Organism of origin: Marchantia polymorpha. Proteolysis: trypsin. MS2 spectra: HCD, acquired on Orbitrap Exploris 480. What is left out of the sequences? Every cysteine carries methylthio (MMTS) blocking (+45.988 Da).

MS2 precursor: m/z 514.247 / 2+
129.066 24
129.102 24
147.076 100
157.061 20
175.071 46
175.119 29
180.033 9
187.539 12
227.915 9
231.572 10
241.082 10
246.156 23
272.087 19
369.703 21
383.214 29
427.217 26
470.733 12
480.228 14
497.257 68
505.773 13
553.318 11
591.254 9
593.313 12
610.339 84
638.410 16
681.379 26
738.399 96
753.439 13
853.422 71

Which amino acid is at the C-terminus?
Arginine, R.

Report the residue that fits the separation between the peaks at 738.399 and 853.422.
Observed 115.023, residue mass 115.027, matched to aspartate (D).

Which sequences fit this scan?
- SSDGALNHAR (prob. 99%)

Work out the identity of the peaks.
mz,ion
175.119,y1 +R
246.156,y2 +A
383.214,y3 +H
497.257,y4 +N
610.339,y5 +L
681.379,y6 +A
738.399,y7 +G
369.703,y7^2
853.422,y8 +D
427.217,y8^2
470.733,y9^2 +S
175.071,b2 +SS
480.228,y4-17
593.313,y5-17
157.061,b2-18
272.087,b3-18
147.076,a2
129.066,int. GA

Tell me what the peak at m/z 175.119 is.
Ion y1 is the peak at m/z 175.119: the last residue (R), charge 1+.

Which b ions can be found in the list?
b2.